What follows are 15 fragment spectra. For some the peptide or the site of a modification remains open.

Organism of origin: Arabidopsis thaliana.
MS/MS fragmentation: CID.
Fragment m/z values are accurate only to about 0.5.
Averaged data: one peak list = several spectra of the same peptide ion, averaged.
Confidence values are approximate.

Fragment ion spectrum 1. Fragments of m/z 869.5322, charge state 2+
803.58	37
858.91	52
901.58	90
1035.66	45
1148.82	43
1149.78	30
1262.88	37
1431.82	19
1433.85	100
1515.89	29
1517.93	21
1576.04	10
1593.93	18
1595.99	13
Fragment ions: {"y7": 1035.66, "y8 +L": 1148.82, "b6": 901.58, "y8 isotope": 1149.78}
Hits:
1. (itraq8)-GDILVVGVTEK(itraq8) 0.90
PTMs: an iTRAQ 8-plex tag on the N-terminus and an iTRAQ 8-plex tag on K11 | Chemical formula: C64[13C]14H136N18[15N]2O23 | Bonds covered: 3 of 10 | Protein: Leucine aminopeptidase 1 (LAP1, P30184) | Location: 32-42

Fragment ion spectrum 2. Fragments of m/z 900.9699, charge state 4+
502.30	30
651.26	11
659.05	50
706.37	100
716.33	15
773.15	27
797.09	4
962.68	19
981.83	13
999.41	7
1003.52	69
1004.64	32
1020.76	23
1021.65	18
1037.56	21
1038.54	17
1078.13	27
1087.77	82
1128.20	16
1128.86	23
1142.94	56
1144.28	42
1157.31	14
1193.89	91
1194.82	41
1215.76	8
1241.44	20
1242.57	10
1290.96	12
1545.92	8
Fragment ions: {"y6": 659.05, "y7 +G": 716.33, "y19++": 1193.89, "b7": 1003.52, "b9 +VL": 1215.76, "b12++ +TLD": 773.15, "b14++ +PK(itraq8)": 1037.56, "b27+++": 1157.31, "y9-NH3": 999.41, "b16++ or y18++": 1142.94, "y20-H2O++ or y20-NH3++": 1241.44, "y21-H2O++ or y21-NH3++": 1290.96, "b7 isotope": 1004.64}
Hits:
1. (itraq8)-ITEQAGVVLTLDPK(itraq8)PIEGDWNGAGC(cam)HTN 0.90
PTMs: an iTRAQ 8-plex tag on the N-terminus, an iTRAQ 8-plex tag on K14 and carbamidomethylation on C25 | Chemical formula: C143[13C]14H250N42[15N]2O50S | Bonds covered: 7 of 27 | Protein: Glutamine synthetase, chloroplastic/mitochondrial (GLN2, Q43127) | Location: 282-309

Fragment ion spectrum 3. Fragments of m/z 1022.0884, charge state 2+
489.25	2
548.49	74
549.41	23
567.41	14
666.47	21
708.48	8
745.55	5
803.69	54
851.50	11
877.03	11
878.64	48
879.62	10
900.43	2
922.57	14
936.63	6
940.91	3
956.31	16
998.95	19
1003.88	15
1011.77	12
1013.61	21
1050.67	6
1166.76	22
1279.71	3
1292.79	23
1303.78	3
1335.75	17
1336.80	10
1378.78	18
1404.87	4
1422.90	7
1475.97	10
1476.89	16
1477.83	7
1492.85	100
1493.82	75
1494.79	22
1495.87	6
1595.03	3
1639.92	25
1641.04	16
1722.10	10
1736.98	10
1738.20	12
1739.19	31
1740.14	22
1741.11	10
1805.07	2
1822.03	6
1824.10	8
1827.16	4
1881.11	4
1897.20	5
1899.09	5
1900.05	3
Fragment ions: {"y4": 708.48, "y6 +GI": 878.64, "y12": 1476.89, "y13 +Y": 1639.92, "b2 +(itraq8)-VY": 567.41, "b3 +V": 666.47, "b5 +GQ": 851.50, "b6 +A": 922.57, "b7 +Q": 1050.67, "b10 +DGI": 1335.75, "b11 +S": 1422.90, "y10-NH3": 1303.78, "b11-H2O": 1404.87, "y6 isotope": 879.62, "b10 isotope": 1336.80, "y12 isotope": 1477.83, "y13 isotope": 1641.04}
Hits:
1. (itraq8)-VYVGQAQDGISAVK(itraq8) 0.99
PTMs: an iTRAQ 8-plex tag on the N-terminus and an iTRAQ 8-plex tag on K14 | Chemical formula: C77[13C]14H151N23[15N]2O27 | Bonds covered: 9 of 13

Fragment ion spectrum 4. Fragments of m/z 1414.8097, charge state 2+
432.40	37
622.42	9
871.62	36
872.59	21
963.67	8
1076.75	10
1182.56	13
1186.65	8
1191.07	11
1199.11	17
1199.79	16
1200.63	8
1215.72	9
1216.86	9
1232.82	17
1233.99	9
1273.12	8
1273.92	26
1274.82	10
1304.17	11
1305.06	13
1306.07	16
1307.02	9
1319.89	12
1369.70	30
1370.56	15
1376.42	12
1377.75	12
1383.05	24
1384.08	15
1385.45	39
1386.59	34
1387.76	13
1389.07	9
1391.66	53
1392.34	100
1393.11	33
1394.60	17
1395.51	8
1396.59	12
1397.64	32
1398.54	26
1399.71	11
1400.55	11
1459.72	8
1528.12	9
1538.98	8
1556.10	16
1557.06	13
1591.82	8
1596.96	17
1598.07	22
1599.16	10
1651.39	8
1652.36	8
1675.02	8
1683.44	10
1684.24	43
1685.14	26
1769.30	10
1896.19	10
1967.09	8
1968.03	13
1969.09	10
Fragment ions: {"y4": 432.40, "y15": 1596.96, "b3 +(itraq8)-GFL": 622.42, "b6 +VNQ": 963.67, "b7 +L": 1076.75, "b8 +R": 1232.82, "b11 +PLL": 1556.10, "b15": 1896.19, "b8-NH3": 1215.72, "b11-NH3": 1538.98, "b8 isotope": 1233.99, "b11 isotope": 1557.06}
Hits:
1. (itraq8)-GFLVNQLRPLLPGSVC(cam)LLDVSAR 0.90
PTMs: an iTRAQ 8-plex tag on the N-terminus and carbamidomethylation on C16 | Chemical formula: C120[13C]7H214N35[15N]O34S | Bonds covered: 7 of 22 | Protein: Probable phosphoribosylformylglycinamidine synthase, chloroplastic/mitochondrial (At1g74260, Q9M8D3) | Location: 363-385

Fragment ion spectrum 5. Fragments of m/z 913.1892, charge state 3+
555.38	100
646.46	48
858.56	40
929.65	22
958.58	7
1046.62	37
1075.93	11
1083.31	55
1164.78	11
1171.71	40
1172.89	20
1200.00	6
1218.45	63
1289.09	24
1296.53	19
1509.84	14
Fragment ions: {"y5": 555.38, "y8 +PSK(itraq8)": 1171.71, "y17++": 1046.62, "b3 +(itraq8)-LLD": 646.46, "b5 +IV": 858.56, "b6 +A": 929.65, "b11": 1509.84, "b15-H2O++": 1083.31, "y8 isotope": 1172.89}
Hits:
1. (itraq8)-LLDIVAC(cam)TTAFGPSK(itraq8)PPVSR 0.90
PTMs: an iTRAQ 8-plex tag on the N-terminus, carbamidomethylation on C7 and an iTRAQ 8-plex tag on K15 | Chemical formula: C109[13C]14H205N31[15N]2O34S | Bonds covered: 6 of 19 | Protein: Protein REDUCED CHLOROPLAST COVERAGE 2 (REC2, F4JKH6) | Location: 114-133

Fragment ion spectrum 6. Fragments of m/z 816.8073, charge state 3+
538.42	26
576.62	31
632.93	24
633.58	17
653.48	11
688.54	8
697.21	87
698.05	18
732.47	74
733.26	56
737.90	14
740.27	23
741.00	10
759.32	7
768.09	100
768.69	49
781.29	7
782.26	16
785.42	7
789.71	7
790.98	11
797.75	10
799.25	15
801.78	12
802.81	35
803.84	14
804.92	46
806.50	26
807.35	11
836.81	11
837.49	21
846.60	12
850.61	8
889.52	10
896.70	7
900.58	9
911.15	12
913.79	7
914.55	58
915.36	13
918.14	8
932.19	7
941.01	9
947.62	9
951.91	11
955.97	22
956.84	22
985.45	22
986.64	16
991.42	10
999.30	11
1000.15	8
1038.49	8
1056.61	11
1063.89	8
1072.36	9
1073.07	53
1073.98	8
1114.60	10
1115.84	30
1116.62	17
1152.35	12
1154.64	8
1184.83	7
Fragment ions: {"y2 +SK(itraq8)": 538.42, "y3 +D": 653.48, "y4 +S": 740.27, "y6 +SS": 914.55, "y7 +A": 985.45, "y8 +A": 1056.61, "y9 +Q": 1184.83, "b2 +(itraq8)-K(itraq8)I": 850.61, "b5++ +TAE": 576.62, "b6++ +L": 632.93, "b7++ +Q": 697.21, "b8++ +A": 732.47, "b9++ +A": 768.09, "b13++": 955.97, "y6 isotope": 915.36, "y7 isotope": 986.64}
Hits:
1. (itraq8)-K(itraq8)ITAELQAASSSDSK(itraq8) 0.99
PTMs: an iTRAQ 8-plex tag on the N-terminus, an iTRAQ 8-plex tag on K1 and an iTRAQ 8-plex tag on K15 | Chemical formula: C84[13C]21H182N27[15N]3O35 | Bonds covered: 9 of 14 | Protein: Beta carbonic anhydrase 2, chloroplastic (BCA2, P42737) | Location: 105-119

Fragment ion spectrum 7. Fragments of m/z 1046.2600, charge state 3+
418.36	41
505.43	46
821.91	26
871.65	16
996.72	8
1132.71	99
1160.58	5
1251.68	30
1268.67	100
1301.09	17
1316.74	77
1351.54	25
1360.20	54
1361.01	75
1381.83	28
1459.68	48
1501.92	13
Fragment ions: {"y4": 871.65, "y7 +HPY": 1268.67, "y8 +L": 1381.83, "y21++": 1316.74, "y22++ +S": 1360.20, "b1 +(itraq8)-L": 418.36, "b2 +S": 505.43, "b14++": 821.91, "y7-NH3": 1251.68, "y22-H2O++": 1351.54, "a13": 1501.92}
Hits:
1. (itraq8)-LSPGLNDTGISGIILLHPYFWSK(itraq8) 0.90
PTMs: an iTRAQ 8-plex tag on the N-terminus and an iTRAQ 8-plex tag on K23 | Chemical formula: C134[13C]14H230N34[15N]2O38 | Bonds covered: 6 of 22 | Protein: Probable carboxylesterase 12 (CXE12, Q9SMN0) | Location: 180-202

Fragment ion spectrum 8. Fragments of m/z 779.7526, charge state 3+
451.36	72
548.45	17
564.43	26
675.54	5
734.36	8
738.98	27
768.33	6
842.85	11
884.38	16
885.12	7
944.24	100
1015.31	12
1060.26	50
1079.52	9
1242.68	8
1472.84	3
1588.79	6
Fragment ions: {"y1 +K(itraq8)": 451.36, "b11": 1472.84, "b13++ +VI": 842.85, "b15++ +DS": 944.24}
Hits:
1. (itraq8)-ALETAFAQ(deam)YGDVIDSK(itraq8) 0.60
2. (itraq8)-RSRDM(ox)ETQFSSQLK(itraq8) 0.10
3. anything else 0.30

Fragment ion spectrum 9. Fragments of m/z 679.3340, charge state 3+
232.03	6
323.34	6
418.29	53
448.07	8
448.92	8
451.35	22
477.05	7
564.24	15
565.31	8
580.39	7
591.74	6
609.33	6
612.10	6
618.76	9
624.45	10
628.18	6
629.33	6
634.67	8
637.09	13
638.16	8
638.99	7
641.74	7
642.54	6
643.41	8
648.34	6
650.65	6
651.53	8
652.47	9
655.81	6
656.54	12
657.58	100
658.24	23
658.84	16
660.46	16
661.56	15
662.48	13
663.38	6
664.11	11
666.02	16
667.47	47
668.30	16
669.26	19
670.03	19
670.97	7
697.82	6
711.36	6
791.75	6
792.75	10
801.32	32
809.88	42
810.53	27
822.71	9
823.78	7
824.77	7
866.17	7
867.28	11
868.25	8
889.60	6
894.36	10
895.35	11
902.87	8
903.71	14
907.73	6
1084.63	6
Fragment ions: {"y2 +GR": 232.03, "y5 +DNY": 624.45, "y6 +S": 711.36, "y8 +PS": 895.35, "y8++": 448.07, "y11++ +DDG": 591.74, "y12++ +Q(deam)": 656.54, "y15++ +PPL": 809.88, "b1 +(itraq8)-L": 418.29, "b7": 1084.63, "y15-H2O++ or y15-NH3++": 801.32}
Hits:
1. (itraq8)-LPPLQ(deam)DDGPSSDNYGR 0.99
PTMs: an iTRAQ 8-plex tag on the N-terminus and deamidation on Q5 | Chemical formula: C80[13C]7H134N23[15N]O32 | Bonds covered: 8 of 15 | Protein: DEAD-box ATP-dependent RNA helicase 3, chloroplastic (RH3, Q8L7S8) | Location: 628-643

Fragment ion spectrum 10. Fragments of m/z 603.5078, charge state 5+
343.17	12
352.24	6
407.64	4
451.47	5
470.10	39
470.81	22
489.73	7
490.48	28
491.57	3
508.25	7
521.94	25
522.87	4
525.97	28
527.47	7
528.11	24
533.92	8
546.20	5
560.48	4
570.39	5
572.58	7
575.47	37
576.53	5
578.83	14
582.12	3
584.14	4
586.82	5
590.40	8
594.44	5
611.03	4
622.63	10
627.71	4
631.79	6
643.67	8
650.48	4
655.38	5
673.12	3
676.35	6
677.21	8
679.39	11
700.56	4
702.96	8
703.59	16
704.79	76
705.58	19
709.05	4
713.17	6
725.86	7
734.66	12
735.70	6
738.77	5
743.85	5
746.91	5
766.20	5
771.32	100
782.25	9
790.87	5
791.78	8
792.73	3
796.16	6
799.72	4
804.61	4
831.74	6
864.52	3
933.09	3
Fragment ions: {"y8": 864.52, "y9++ +D": 490.48, "y10++ +A": 525.97, "y11++ +V": 575.47, "y22+++": 771.32, "b3 +(itraq8)-AIT": 590.40, "b4 +L": 703.59}
Hits:
1. (itraq8)-AITLPGEGEIMDMMAVADPDAVHAVR 0.90
PTMs: an iTRAQ 8-plex tag on the N-terminus | Chemical formula: C122[13C]7H213N34[15N]O41S3 | Bonds covered: 6 of 25 | Protein: Puromycin-sensitive aminopeptidase (MPA1, Q8H0S9) | Location: 628-653

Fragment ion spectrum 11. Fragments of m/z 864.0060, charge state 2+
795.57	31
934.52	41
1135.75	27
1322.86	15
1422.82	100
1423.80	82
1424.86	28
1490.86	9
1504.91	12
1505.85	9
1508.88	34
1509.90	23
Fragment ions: {"y7": 1135.75}
Hits:
1. (itraq8)-TGELIDTIEK(itraq8) 0.60
2. anything else 0.40

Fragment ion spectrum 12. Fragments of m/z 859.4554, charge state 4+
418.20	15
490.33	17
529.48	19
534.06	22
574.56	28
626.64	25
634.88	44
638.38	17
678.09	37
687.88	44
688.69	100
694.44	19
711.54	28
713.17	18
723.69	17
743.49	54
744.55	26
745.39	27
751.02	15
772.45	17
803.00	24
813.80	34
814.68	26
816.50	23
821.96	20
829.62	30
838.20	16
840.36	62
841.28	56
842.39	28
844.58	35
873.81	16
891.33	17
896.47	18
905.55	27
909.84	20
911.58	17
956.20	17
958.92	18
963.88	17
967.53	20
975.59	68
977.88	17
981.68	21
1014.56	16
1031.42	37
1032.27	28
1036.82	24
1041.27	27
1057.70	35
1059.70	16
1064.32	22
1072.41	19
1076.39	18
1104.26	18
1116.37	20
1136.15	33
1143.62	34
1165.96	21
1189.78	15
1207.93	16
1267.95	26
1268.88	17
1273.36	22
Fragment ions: {"y9": 1057.70, "y12++ +SPL": 678.09, "y18++": 1031.42, "y21++ +GNV": 1165.96, "b1 +(itraq8)-L": 418.20, "b14++": 829.62, "b16++ +YL": 967.53, "b17++ +F": 1041.27, "b20++ +SPL": 1189.78, "b5-H2O": 772.45, "b9-H2O": 1143.62}
Hits:
1. (itraq8)-LGSEVSVQGNVDPAYLFSPLPALTEEIER 0.90
PTMs: an iTRAQ 8-plex tag on the N-terminus | Chemical formula: C147[13C]7H244N37[15N]O50 | Bonds covered: 7 of 28 | Protein: Uroporphyrinogen decarboxylase 1, chloroplastic (HEME1, Q93ZB6) | Location: 332-360

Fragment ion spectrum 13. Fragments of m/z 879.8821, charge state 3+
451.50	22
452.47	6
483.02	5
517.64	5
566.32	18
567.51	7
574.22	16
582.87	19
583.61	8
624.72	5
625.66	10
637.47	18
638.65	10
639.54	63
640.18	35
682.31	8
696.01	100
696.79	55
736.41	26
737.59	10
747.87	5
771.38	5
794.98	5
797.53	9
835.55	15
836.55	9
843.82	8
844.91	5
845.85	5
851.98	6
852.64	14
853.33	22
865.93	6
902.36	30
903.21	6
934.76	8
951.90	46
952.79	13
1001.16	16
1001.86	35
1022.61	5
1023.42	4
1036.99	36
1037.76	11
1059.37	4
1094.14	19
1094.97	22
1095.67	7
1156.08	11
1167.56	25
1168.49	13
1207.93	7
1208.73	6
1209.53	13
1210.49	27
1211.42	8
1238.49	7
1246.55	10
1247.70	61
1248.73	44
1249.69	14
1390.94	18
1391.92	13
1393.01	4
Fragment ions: {"y2 +DK(itraq8)": 566.32, "y3 +A": 637.47, "y4 +V": 736.41, "y5 +V": 835.55, "y9": 1247.70, "b4++": 483.02, "b6++ +SL": 582.87, "b7++ +L": 639.54, "b8 +L": 1390.94, "b8++": 696.01, "b10++ +PT": 794.98, "b11++ +D": 852.64, "b12++ +V": 902.36, "b13++ +V": 951.90, "b14++ +V": 1001.16, "b15++ +A": 1036.99, "b16++ +D": 1094.14, "y2 isotope": 567.51, "y3 isotope": 638.65, "y5 isotope": 836.55, "y9 isotope": 1248.73, "b8 isotope": 1391.92}
Hits:
1. (itraq8)-AK(itraq8)GVSLLLPTDVVVADK(itraq8) 0.99
PTMs: an iTRAQ 8-plex tag on the N-terminus, an iTRAQ 8-plex tag on K2 and an iTRAQ 8-plex tag on K17 | Chemical formula: C99[13C]21H209N28[15N]3O33 | Bonds covered: 11 of 16 | Protein: Phosphoglycerate kinase 1, chloroplastic (PGK1, Q9LD57) | Location: 335-351

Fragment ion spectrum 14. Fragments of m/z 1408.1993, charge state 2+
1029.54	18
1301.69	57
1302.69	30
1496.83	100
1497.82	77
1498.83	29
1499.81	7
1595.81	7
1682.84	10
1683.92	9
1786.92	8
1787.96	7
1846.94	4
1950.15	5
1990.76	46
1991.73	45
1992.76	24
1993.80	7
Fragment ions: {"y8": 1029.54, "y13": 1496.83, "y14 +V": 1595.81, "y15 +S": 1682.84, "b15": 1786.92, "b16 +Y": 1950.15, "b10-H2O": 1301.69, "b10-H2O isotope": 1302.69, "y13 isotope": 1497.82, "y15 isotope": 1683.92, "b15 isotope": 1787.96}
Hits:
1. (itraq8)-GVYSDGSYSVPSGLIYSFPVTC(cam)R 0.60
2. anything else 0.40

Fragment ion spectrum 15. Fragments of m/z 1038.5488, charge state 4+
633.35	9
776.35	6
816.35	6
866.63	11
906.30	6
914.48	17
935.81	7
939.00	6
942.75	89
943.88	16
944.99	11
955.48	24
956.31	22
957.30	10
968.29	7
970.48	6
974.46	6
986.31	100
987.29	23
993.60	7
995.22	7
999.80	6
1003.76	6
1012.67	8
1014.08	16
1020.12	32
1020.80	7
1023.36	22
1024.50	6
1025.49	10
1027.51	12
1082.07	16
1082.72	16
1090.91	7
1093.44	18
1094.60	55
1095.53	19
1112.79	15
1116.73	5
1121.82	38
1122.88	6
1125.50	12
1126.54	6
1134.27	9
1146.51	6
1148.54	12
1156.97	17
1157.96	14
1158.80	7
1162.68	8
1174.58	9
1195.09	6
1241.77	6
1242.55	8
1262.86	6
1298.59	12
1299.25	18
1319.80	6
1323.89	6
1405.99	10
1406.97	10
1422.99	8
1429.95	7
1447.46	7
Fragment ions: {"y15++": 942.75, "y16++ +S": 986.31, "y18++ +TL": 1093.44, "y19++ +G": 1121.82, "y27+++": 1020.12, "b6": 1023.36, "b7 +A": 1094.60, "b10 +PAG": 1319.80, "y19-H2O++": 1112.79, "b17-H2O++": 1025.49, "b18-H2O++": 1082.07, "b19-H2O++": 1125.50, "b6 isotope": 1024.50, "b7 isotope": 1095.53}
Hits:
1. (itraq8)-DIMEMVAPAGPMYQAGTLSGNPLAMTAGIHTLK(itraq8)R 0.90
PTMs: an iTRAQ 8-plex tag on the N-terminus and an iTRAQ 8-plex tag on K33 | Chemical formula: C167[13C]14H300N48[15N]2O52S4 | Bonds covered: 7 of 33